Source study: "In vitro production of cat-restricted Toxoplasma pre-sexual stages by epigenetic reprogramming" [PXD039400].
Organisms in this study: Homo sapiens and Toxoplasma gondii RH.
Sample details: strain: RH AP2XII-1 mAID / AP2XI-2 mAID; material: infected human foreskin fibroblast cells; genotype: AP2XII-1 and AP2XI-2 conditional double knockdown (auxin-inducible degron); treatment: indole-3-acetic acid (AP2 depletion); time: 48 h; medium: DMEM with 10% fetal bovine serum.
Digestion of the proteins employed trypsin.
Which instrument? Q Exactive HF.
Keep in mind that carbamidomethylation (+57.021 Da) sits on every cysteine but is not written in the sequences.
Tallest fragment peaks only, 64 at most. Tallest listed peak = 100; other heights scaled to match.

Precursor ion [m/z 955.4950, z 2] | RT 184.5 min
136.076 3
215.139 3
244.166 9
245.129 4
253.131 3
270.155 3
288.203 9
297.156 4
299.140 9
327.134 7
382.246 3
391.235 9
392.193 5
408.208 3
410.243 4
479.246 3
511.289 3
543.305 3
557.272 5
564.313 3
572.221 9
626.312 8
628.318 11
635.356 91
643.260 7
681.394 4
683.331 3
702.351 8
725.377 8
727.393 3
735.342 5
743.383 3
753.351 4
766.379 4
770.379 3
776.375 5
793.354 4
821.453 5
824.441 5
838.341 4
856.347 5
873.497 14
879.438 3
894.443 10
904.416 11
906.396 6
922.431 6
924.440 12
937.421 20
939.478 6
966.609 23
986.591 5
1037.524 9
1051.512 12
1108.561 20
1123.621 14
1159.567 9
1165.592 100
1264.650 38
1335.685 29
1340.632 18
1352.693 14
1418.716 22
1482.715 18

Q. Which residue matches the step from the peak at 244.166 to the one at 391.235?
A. The two peaks differ by 147.069; this matches phenylalanine (F), residue mass 147.068.

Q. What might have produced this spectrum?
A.
#1 GVGTIM[Oxidation]AVGGTESVPFFPK (confident, 99%)

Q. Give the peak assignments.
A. [(1165.592, "y11"), (635.356, "y5"), (1264.650, "y12"), (1335.685, "y13"), (1108.561, "y10"), (1482.715, "y14"), (628.318, "b7-H2O"), (244.166, "y2"), (391.235, "y3"), (821.453, "y7"), (392.193, "internal PFF"), (557.272, "b6-H2O"), (410.243, "b5-H2O"), (681.394, "b8-CH4SO"), (297.156, "b4-H2O"), (245.129, "internal PF"), (727.393, "b8-H2O"), (215.139, "internal TI"), (511.289, "b6-CH4SO")]